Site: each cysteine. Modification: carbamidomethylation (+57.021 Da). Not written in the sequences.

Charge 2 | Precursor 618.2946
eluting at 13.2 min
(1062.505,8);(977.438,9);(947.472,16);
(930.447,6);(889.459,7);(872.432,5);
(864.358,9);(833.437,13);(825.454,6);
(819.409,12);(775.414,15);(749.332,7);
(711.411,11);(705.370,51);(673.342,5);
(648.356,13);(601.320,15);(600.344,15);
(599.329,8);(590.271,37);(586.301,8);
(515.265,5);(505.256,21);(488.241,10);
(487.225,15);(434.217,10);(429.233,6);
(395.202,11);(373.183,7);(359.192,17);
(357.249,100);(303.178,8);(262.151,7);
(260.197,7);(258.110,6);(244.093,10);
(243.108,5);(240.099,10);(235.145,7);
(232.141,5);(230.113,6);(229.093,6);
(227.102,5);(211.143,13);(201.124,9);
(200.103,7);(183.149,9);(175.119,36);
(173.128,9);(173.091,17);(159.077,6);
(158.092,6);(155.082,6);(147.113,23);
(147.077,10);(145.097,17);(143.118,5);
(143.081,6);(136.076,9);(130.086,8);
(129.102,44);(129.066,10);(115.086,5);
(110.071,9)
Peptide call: SSNNQSLAMQR
Confidence in the match: near certain
Formula: C47H82N18O19S; Precursor error: +1.8 ppm; Intensity explained: 21%; Cleavages seen: 7 of 10; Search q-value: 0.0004; Residues the ladder does not order: S1-N3, S6-L7
Peak labels: 147.077 = a_2 | 158.092 = y_1-NH3 | 175.119 = y_1 | 303.178 = y_2 | 434.217 = y_3 | 505.256 = y_4 | 705.370 = y_6 | 833.437 = y_7 | 930.447 = y_8-NH3 | 947.472 = y_8

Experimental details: Conditions of this sample: organism: human gut metagenome; material: feces (ex vivo cultured gut microbiota). Digest: trypsin. Instrument: Orbitrap Exploris 480, HCD.